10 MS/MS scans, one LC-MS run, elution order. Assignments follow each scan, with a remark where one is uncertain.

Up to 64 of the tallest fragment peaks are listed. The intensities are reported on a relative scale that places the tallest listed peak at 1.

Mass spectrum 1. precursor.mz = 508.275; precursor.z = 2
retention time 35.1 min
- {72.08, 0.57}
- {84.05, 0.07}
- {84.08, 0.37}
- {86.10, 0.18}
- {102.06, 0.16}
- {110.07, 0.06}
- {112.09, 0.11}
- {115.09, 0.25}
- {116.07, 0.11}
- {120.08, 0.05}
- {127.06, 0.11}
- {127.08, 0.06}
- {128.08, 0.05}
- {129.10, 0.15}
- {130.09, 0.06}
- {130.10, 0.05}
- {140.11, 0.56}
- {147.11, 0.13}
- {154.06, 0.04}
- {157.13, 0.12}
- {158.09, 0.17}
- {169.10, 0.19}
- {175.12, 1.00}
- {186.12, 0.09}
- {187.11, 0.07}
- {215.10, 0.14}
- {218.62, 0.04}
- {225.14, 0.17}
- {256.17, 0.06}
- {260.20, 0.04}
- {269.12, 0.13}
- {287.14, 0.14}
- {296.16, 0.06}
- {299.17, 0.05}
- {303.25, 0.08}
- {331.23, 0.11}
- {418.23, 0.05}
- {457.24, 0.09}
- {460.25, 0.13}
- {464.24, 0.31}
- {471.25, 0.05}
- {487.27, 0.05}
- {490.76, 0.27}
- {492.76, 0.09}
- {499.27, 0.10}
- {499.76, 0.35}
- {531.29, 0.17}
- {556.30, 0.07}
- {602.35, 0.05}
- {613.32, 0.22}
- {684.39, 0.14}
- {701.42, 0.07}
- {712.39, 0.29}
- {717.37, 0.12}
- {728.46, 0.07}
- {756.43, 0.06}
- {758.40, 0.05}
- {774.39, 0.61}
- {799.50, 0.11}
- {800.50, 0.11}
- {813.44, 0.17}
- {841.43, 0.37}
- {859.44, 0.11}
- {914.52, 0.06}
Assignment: AR[+14.0157]GWAGVER
Est. probability: 0.90
Bond coverage: 7 of 8
Source protein: UPF0696 protein C11orf68 (C11orf68, Q9H3H3)
Location: 28-36
Ions assigned:
- immonium V, 72.08
- immonium E-H2O, 84.05
- immonium E, 102.06
- immonium R-NH3, 112.09
- y1-NH3, 158.09
- y1, 175.12
- b2-NH3, 225.14
- y2-NH3, 287.14
- y4, 460.25
- y8-NH3^2, 464.24
- parent-H2O^2, 499.27
- parent-NH3^2, 499.76
- y5, 531.29
- b5, 556.30
- b6, 613.32
- a7, 684.39
- b7, 712.39
- y6, 717.37
- y7, 774.39
- a8, 813.44
- b8, 841.43

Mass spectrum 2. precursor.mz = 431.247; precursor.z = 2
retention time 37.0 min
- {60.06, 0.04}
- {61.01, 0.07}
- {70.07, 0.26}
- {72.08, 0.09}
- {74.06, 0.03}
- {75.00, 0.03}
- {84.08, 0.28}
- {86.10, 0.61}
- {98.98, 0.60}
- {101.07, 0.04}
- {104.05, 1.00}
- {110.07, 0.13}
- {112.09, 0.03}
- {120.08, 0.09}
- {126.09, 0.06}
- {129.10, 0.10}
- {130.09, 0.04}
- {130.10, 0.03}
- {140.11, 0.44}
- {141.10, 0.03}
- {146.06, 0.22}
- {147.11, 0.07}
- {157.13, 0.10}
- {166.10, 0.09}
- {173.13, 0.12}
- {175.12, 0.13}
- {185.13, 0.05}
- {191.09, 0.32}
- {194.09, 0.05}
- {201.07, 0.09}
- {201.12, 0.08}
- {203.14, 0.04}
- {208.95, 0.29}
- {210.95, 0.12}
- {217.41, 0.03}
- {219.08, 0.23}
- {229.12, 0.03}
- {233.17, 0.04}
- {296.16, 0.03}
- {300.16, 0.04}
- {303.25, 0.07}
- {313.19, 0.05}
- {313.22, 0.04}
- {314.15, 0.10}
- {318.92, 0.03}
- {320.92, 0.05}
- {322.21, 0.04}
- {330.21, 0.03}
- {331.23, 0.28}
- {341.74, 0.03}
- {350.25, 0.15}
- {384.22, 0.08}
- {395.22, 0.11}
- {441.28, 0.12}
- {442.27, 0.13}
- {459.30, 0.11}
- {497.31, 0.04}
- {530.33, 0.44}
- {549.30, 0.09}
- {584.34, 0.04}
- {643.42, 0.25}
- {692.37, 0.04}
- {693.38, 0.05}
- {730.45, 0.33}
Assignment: MSLAQK[+56.0262]K
Est. probability: 0.90
Bond coverage: 6 of 6
Source protein: Large ribosomal subunit protein uL18 (RPL5, P46777)
Location: 271-277
Ions assigned:
- immonium K-NH3, 84.08
- immonium L/I, 86.10
- immonium Q, 101.07
- immonium M, 104.05
- y1-H2O, 129.10
- y1-NH3, 130.09
- y1, 147.11
- int(LA-CO), 157.13
- int(SL-CO), 173.13
- int(LA), 185.13
- a2, 191.09
- b2-H2O, 201.07
- int(SL), 201.12
- b2, 219.08
- int(QK[+56.0262]), 313.19
- y2-H2O, 313.22
- b3-H2O, 314.15
- y5^2, 322.21
- y2, 331.23
- int(AQK[+56.0262]), 384.22
- y3-H2O, 441.28
- y3-NH3, 442.27
- y3, 459.30
- int(LAQK[+56.0262]), 497.31
- y4, 530.33
- y5, 643.42
- y6, 730.45

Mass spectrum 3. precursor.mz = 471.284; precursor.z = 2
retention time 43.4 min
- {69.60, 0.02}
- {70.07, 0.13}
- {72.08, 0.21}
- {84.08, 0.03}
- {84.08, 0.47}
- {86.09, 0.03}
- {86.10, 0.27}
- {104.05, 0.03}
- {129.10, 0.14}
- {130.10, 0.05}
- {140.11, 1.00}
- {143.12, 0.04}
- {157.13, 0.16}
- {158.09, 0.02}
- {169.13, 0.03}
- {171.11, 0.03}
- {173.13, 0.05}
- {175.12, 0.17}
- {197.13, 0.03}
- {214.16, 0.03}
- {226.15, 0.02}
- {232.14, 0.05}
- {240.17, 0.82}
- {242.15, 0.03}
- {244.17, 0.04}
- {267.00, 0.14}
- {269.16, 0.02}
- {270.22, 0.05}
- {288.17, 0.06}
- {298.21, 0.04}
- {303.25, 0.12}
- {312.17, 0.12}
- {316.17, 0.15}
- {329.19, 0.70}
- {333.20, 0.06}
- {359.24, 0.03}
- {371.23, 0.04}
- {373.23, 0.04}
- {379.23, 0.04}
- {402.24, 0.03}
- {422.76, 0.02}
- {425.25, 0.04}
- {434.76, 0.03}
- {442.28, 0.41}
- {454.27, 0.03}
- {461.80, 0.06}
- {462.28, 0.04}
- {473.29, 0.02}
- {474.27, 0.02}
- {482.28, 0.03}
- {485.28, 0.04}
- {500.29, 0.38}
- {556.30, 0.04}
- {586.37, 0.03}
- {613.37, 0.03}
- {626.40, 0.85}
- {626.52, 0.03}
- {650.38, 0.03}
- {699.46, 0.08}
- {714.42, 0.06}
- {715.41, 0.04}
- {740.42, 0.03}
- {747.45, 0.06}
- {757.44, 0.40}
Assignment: K[+56.0262]MK[+56.0262]LPGR
Est. probability: 0.85
Bond coverage: 6 of 6
Source protein: Large ribosomal subunit protein eL18 (RPL18, Q07020)
Location: 69-75
Ions assigned:
- immonium P, 70.07
- immonium L/I, 86.10
- immonium M, 104.05
- a1, 157.13
- y1-NH3, 158.09
- y1, 175.12
- y2, 232.14
- int(K[+56.0262]L-CO), 270.22
- a2, 288.17
- int(K[+56.0262]L), 298.21
- y3-NH3, 312.17
- b2, 316.17
- y3, 329.19
- y6^2, 379.23
- y4-NH3, 425.25
- y4, 442.28
- parent-H2O^2, 462.28
- b3-H2O, 482.28
- b3, 500.29
- b4, 613.37
- y5, 626.40
- y6-NH3, 740.42
- y6, 757.44

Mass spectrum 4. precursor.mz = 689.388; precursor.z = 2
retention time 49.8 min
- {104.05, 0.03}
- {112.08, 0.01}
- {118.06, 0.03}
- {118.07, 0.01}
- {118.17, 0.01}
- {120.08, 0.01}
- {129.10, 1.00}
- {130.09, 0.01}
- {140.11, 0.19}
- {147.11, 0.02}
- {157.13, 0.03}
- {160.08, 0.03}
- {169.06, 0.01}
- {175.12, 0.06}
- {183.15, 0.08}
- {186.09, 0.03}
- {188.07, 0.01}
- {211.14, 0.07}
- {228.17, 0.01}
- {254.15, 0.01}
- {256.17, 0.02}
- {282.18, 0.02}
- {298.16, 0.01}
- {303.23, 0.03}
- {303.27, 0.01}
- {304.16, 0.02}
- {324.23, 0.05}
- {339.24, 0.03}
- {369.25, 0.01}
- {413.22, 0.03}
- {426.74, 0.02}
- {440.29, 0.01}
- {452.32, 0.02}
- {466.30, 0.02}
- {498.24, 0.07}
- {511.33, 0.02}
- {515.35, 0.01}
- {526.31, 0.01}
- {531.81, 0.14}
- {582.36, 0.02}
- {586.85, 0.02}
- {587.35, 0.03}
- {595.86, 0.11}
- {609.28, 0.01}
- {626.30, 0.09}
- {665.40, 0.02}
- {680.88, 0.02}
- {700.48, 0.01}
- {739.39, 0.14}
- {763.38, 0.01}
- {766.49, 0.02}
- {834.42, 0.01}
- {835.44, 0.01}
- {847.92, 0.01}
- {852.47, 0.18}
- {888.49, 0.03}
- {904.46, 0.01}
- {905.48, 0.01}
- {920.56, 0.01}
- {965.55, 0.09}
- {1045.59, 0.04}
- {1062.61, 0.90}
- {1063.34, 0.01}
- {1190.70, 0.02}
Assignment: not identified

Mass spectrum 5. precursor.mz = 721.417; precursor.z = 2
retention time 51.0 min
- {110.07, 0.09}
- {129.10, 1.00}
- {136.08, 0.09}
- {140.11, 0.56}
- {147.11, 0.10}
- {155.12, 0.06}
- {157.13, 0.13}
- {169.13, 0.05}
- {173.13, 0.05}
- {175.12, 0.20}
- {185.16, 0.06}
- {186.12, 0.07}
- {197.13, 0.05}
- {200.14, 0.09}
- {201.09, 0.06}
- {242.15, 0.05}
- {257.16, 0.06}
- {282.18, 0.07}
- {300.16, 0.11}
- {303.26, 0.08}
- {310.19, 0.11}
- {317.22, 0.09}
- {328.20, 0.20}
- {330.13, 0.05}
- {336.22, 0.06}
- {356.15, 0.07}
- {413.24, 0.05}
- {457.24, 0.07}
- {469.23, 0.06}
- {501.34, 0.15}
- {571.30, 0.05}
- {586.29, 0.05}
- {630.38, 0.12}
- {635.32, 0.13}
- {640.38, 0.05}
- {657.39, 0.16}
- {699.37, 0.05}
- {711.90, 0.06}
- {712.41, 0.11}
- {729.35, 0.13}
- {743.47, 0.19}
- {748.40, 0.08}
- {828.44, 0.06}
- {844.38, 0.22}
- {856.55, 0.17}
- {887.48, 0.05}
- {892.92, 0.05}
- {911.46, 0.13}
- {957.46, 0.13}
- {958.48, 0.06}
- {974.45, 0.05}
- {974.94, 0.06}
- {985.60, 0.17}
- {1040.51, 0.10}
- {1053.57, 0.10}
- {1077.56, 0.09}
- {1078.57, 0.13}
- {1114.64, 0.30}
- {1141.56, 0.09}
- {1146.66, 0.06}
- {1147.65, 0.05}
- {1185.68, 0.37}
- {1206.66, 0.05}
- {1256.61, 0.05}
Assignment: GAKAEEILEK[+56.0262]GLK
Est. probability: 0.90
Bond coverage: 10 of 12
Source protein: Large ribosomal subunit protein uL5 (RPL11, P62913)
Location: 76-88
Ions assigned:
- y1-H2O, 129.10
- y1, 147.11
- b3, 257.16
- b4-H2O, 310.19
- y3, 317.22
- b4, 328.20
- int(AEE), 330.13
- b5, 457.24
- y4, 501.34
- b6, 586.29
- y5, 630.38
- y11^2, 657.39
- b7, 699.37
- parent-H2O^2, 712.41
- y6, 743.47
- y7, 856.55
- y8, 985.60
- y9, 1114.64
- y10, 1185.68

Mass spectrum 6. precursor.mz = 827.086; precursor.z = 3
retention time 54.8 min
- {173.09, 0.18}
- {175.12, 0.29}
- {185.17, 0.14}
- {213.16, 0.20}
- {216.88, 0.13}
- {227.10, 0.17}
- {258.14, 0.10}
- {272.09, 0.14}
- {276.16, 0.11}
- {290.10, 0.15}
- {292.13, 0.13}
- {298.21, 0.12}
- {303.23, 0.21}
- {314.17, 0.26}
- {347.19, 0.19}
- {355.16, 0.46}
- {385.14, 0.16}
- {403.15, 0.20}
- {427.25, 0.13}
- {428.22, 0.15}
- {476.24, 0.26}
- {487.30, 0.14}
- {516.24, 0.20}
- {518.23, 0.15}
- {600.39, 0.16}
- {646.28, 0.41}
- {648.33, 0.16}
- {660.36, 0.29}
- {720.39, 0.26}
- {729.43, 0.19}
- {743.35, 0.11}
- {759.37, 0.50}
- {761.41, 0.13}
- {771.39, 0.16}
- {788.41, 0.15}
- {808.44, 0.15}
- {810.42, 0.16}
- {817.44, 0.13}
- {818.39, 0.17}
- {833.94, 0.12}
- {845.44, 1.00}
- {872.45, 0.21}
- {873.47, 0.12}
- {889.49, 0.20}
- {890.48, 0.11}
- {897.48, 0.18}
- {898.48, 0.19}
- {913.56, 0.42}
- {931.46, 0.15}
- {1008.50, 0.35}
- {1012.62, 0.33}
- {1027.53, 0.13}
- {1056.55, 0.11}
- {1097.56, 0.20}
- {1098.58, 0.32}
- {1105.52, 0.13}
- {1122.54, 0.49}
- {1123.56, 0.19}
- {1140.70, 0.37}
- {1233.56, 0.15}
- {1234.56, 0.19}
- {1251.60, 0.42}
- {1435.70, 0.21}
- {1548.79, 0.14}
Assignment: ATPEQYQILK[+56.0262]ENYGQK[+56.0262]EAEK
Est. probability: 0.90
Bond coverage: 12 of 19
Source protein: Farnesyl pyrophosphate synthase (FDPS, P14324)
Location: 344-363
Ions assigned:
- b2, 173.09
- y2-H2O, 258.14
- y2, 276.16
- y3, 347.19
- int(PEQ), 355.16
- int(LK[+56.0262]E), 427.25
- int(K[+56.0262]EN), 428.22
- y4, 476.24
- int(PEQY), 518.23
- int(PEQYQ), 646.28
- y5, 660.36
- int(PEQYQI), 759.37
- y6-NH3, 771.39
- y6, 788.41
- y7, 845.44
- b8, 931.46
- y8, 1008.50
- y9-NH3, 1105.52
- y9, 1122.54
- y10-H2O, 1233.56
- y10-NH3, 1234.56
- y10, 1251.60
- y11, 1435.70
- y12, 1548.79

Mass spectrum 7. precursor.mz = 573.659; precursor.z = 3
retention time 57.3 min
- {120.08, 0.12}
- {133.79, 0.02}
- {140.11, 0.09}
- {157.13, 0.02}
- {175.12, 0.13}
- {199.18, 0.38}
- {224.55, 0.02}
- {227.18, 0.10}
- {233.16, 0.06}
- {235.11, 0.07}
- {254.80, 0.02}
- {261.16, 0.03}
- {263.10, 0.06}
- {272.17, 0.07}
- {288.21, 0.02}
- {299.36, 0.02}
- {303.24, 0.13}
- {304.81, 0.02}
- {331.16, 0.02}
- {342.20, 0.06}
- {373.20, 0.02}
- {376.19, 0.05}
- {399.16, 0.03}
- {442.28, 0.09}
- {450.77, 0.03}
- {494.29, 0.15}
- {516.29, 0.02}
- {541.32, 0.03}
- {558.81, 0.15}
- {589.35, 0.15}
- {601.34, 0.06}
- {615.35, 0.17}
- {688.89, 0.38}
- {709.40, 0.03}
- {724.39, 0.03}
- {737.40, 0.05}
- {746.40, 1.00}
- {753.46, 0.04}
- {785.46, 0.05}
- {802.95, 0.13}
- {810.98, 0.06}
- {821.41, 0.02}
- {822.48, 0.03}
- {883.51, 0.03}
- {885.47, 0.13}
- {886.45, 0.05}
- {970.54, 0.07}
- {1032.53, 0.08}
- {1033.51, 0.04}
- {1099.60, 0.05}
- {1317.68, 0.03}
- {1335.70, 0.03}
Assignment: LIDFLESGK[+56.0262]TNLRR picked at isotope +1
Est. probability: 0.90
Bond coverage: 8 of 13
Source protein: Probable ATP-dependent RNA helicase DDX17 (DDX17, Q92841)
Location: 305-318
Ions assigned:
- immonium F, 120.08
- y1, 175.12
- a2, 199.18
- b2, 227.18
- int(FL-CO), 233.16
- int(DF-CO), 235.11
- int(FL), 261.16
- int(DF), 263.10
- b3, 342.20
- int(IDF), 376.19
- y7^2, 450.77
- y8^2, 494.29
- y4-NH3, 541.32
- y9^2, 558.81
- y10^2, 615.35
- y11^2, 688.89
- y12-H2O^2, 737.40
- y12^2, 746.40
- y13^2, 802.95
- y7-NH3, 883.51
- y8-NH3, 970.54
- y9-NH3, 1099.60

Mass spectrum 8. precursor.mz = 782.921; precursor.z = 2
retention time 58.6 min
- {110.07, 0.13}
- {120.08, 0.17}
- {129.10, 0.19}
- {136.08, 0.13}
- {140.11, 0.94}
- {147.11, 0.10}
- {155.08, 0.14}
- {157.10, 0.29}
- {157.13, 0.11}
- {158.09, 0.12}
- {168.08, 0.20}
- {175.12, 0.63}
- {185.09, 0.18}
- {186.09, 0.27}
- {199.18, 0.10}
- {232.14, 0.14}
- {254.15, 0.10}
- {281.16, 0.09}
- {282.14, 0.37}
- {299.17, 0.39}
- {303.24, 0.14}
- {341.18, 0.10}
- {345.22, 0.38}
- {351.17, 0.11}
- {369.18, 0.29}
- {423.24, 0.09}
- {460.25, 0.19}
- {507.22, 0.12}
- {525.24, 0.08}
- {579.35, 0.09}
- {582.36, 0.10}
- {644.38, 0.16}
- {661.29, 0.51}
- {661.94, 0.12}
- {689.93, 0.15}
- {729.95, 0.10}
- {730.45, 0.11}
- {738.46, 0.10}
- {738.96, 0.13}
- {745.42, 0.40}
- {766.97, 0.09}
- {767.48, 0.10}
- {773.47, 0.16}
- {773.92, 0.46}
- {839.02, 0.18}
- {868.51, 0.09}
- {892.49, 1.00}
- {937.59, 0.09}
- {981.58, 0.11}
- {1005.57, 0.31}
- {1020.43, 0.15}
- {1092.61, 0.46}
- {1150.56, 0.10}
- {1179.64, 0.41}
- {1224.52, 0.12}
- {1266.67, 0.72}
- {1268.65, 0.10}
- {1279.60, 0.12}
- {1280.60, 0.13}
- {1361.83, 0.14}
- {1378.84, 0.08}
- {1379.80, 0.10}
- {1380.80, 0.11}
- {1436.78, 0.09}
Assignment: QGLSSSIFTK[+56.0262]DLGR
Est. probability: 0.90
Bond coverage: 13 of 13
Source protein: Alpha-aminoadipic semialdehyde dehydrogenase (ALDH7A1, P49419)
Location: 453-466
Ions assigned:
- immonium F, 120.08
- a2, 158.09
- b2-H2O, 168.08
- y1, 175.12
- b2, 186.09
- y2, 232.14
- b3-H2O, 281.16
- b3-NH3, 282.14
- b3, 299.17
- y3, 345.22
- b4-NH3, 369.18
- y4, 460.25
- y5, 644.38
- y6, 745.42
- parent-H2O^2, 773.92
- y7, 892.49
- y8, 1005.57
- y9, 1092.61
- y10, 1179.64
- y11, 1266.67
- y13, 1436.78

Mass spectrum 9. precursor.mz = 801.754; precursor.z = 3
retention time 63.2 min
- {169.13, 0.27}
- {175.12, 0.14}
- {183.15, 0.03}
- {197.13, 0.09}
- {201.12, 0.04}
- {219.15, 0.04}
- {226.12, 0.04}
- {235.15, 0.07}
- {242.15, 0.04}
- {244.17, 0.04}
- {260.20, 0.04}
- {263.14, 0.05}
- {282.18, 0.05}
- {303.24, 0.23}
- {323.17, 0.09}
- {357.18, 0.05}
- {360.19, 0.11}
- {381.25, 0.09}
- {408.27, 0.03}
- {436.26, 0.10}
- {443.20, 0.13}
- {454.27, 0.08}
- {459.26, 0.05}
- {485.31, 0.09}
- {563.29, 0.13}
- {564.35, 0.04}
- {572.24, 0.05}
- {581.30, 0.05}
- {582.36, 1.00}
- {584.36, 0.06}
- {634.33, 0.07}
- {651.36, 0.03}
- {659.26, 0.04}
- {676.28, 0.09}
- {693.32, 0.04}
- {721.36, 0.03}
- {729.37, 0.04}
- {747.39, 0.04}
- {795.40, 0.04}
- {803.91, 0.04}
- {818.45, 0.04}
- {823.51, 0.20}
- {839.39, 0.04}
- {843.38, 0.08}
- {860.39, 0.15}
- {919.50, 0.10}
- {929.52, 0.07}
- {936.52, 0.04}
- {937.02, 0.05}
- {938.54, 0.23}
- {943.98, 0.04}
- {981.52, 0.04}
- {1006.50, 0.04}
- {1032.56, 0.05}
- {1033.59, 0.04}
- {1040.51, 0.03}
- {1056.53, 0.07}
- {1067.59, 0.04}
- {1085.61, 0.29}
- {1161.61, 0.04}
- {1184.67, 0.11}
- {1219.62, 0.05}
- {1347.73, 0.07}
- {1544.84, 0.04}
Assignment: MMENGIK[+56.0262]PVYVFDGK[+56.0262]PPQLK
Est. probability: 0.90
Bond coverage: 9 of 19
Source protein: Flap endonuclease 1 (FEN1, P39748)
Location: 74-93
Ions assigned:
- int(PV-CO), 169.13
- int(PV), 197.13
- int(PQ), 226.12
- int(VY-CO), 235.15
- int(GK[+56.0262]), 242.15
- y2, 260.20
- int(VY), 263.14
- int(K[+56.0262]P), 282.18
- int(PPQ), 323.17
- int(DGK[+56.0262]), 357.18
- int(PVY), 360.19
- int(K[+56.0262]PV), 381.25
- int(GK[+56.0262]PP), 436.26
- int(PVYV), 459.26
- y4, 485.31
- y5, 582.36
- b6-NH3, 659.26
- b6, 676.28
- int(PVYVFD), 721.36
- y7, 823.51
- b7-NH3, 843.38
- y8, 938.54
- b9, 1056.53
- y9-H2O, 1067.59
- y9, 1085.61
- y10, 1184.67
- y11, 1347.73

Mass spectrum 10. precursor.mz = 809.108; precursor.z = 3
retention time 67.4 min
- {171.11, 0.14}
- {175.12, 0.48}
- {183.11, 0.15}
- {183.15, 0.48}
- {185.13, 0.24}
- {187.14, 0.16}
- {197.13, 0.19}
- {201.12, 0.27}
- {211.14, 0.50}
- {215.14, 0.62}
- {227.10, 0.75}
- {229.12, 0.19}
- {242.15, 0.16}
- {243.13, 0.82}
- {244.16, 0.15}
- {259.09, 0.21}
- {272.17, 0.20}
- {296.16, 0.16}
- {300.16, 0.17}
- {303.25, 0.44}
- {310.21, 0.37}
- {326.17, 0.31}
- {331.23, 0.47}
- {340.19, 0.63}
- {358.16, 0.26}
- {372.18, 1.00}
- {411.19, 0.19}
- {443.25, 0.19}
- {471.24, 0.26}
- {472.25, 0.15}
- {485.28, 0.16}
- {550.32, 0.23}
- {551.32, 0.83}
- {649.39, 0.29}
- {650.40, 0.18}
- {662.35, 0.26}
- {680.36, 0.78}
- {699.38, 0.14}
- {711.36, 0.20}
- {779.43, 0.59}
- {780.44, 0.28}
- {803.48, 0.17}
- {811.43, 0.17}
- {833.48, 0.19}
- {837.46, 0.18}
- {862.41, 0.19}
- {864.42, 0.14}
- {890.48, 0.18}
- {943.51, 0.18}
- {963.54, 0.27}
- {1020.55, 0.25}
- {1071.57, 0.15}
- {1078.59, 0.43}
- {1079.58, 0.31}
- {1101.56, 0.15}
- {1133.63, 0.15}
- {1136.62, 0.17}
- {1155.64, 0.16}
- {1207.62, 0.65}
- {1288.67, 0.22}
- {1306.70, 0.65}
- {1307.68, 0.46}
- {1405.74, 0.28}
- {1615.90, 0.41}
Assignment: IEEVPELPLVVEDK[+56.0262]VEGYK[+56.0262]K
Est. probability: 0.90
Bond coverage: 13 of 19
Source protein: Large ribosomal subunit protein uL4 (RPL4, P36578)
Location: 144-163
Ions assigned:
- int(LP-CO), 183.15
- int(VP), 197.13
- int(EV-CO), 201.12
- int(LP), 211.14
- a2, 215.14
- int(PE), 227.10
- int(EV), 229.12
- b2, 243.13
- int(EE), 259.09
- int(DK[+56.0262]), 300.16
- int(PLV), 310.21
- int(EVP), 326.17
- y2, 331.23
- int(PEL), 340.19
- int(EEV), 358.16
- b3, 372.18
- a4, 443.25
- b4, 471.24
- int(PELPL), 550.32
- y4, 551.32
- int(PELPLV), 649.39
- y5-H2O, 662.35
- y5, 680.36
- y6, 779.43
- y7, 963.54
- b9, 1020.55
- y8, 1078.59
- y9, 1207.62
- y10-H2O, 1288.67
- y10, 1306.70
- y11, 1405.74
- y13, 1615.90

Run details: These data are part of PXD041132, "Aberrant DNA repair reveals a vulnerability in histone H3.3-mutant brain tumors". The sample derives from Homo sapiens. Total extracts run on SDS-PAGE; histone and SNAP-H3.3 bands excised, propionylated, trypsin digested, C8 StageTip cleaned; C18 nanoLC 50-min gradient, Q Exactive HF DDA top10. The sample: strain: U2OS; material: cells (histone gel bands from total extract). Protease used: trypsin. Fragment spectra were generated by HCD and measured on Q Exactive HF.